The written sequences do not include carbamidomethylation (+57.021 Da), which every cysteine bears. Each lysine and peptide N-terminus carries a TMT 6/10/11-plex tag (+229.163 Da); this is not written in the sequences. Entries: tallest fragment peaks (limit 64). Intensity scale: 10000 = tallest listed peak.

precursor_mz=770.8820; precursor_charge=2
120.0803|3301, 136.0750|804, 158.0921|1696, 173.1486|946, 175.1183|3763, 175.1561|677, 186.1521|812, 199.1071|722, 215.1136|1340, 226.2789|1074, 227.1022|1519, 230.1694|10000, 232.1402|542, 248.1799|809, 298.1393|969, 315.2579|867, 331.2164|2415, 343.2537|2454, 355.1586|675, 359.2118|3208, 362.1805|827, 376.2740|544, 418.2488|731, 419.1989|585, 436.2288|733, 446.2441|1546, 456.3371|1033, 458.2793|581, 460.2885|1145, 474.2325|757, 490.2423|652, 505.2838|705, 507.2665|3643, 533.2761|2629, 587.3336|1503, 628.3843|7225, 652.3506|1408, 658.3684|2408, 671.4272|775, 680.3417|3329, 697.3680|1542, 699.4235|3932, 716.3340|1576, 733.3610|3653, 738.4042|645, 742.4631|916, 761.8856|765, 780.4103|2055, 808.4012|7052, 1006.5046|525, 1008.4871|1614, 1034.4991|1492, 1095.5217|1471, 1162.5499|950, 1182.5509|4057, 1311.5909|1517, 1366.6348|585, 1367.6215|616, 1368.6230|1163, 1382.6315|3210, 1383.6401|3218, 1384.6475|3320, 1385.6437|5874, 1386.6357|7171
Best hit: ESSFQPEAGFGR - 0.99
Mods: only the fixed ones | Molecular formula: C65[13C]4H102N17[15N]O22 | Theoretical neutral mass: 1539.7521 Da | Explained intensity: 55% | Backbone bonds with an ion: 10 of 11 | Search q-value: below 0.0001 | Organism: Homo sapiens | Order taken from the database: P6-E7
Peak identities: y1 +R 175.1183; y2 +G 232.1402; y4 +GF 436.2288; y5 +A 507.2665; y7 +PE 733.3610; y9 +FQ 1008.4871; y10 +S 1095.5217; y11 +S 1182.5509; b1 +E 359.2118; b2 +S 446.2441; b3 +S 533.2761; b4 +F 680.3417; b5 +Q 808.4012; b7 +PE 1034.4991; b9 +AG 1162.5499; b11 +FG 1366.6348; y1-NH3 158.0921; y2-NH3 215.1136; y3-NH3 362.1805; y4-NH3 419.1989; y5-NH3 490.2423; y7-NH3 716.3340; a1 331.2164; a2 418.2488; a3 505.2838; a4 652.3506; a5 780.4103; a7 1006.5046; internal PE-CO 199.1071; internal PE 227.1022; internal PEA 298.1393; internal QPE 355.1586; Imm-F 120.0803; cleaved tag 230.1694

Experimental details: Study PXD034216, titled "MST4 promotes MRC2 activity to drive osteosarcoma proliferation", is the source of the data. Biological source: Homo sapiens. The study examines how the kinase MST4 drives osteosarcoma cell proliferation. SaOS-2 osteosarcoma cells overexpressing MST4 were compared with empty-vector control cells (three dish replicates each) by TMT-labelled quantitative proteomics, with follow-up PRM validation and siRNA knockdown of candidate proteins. The sample: strain: SaOS-2; material: osteosarcoma cells; tmt mix: MST4 overexpression and empty vector control, three replicates each. The protease here was trypsin. Acquisition: HCD on Orbitrap Fusion.